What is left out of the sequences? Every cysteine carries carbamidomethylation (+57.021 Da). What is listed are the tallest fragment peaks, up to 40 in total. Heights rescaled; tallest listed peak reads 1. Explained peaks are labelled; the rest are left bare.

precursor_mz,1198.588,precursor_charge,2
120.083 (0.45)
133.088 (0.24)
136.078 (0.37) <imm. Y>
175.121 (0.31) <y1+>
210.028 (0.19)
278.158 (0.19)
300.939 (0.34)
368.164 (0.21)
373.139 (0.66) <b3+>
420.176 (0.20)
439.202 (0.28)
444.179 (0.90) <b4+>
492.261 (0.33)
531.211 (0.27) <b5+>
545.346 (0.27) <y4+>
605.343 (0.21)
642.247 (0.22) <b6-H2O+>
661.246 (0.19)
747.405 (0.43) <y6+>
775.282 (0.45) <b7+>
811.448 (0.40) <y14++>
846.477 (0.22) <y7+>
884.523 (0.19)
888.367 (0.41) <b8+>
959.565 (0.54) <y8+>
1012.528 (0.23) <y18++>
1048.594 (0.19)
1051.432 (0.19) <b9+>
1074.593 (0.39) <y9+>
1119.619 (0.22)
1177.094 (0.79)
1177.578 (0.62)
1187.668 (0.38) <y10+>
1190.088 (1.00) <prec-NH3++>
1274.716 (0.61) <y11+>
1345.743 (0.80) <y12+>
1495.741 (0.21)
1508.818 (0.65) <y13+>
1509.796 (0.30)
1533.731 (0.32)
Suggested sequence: [Carbamyl]-AEEASEDLYASIDLVSDKLER
Posterior probability: 85%
Elemental formula: C101H162N26O41
Calculated mass: 2395.1391 Da
Explained intensity: 63%
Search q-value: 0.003
Neutral mass: 2395.161 Da

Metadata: The sample: material: bacterial cells; medium: meat simulation medium; time: exponential growth phase. The digesting enzyme was trypsin. Precursors were fragmented using HCD; instrument: Q Exactive HF-X.